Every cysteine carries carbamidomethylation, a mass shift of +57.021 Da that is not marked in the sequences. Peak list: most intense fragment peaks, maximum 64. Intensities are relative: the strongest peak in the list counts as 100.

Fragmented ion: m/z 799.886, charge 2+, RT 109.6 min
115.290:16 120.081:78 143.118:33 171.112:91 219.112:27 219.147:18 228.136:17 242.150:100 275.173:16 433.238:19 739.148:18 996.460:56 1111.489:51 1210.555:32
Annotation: 120.08 -> immonium F; 143.12 -> a2; 171.11 -> b2; 219.11 -> internal AF; 242.15 -> b3; 275.17 -> y2; 433.24 -> y4; 996.46 -> y9; 1111.49 -> y10; 1210.56 -> y11
Call: GIAFVDFDTEASAQK (99%)
Mods: none
Elemental formula: C71H107N17O25
Intensity explained: 88%
Bond coverage: 7 of 14
Protein match: Spliceosome associated factor 3, U4/U6 recycling protein (sart-3, Q17430)
Location: 724-738
Protein's organism: Caenorhabditis elegans
Residues the ladder does not order: G1-I2, F7-A11, S12-A13, Q14-K15

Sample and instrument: This sample is of Caenorhabditis elegans origin. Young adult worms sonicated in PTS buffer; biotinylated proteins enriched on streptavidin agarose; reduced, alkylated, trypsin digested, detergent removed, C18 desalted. Conditions of this sample: material: whole animals, neuronal proteins labelled by TurboID; genotype: pkc-1(nj3) loss of function; pan-neuronal TurboID; time: young adult; extract: streptavidin-enriched proteins, total peptides. Digestion enzyme: trypsin. Note that the data were acquired on Q Exactive HF with HCD fragmentation.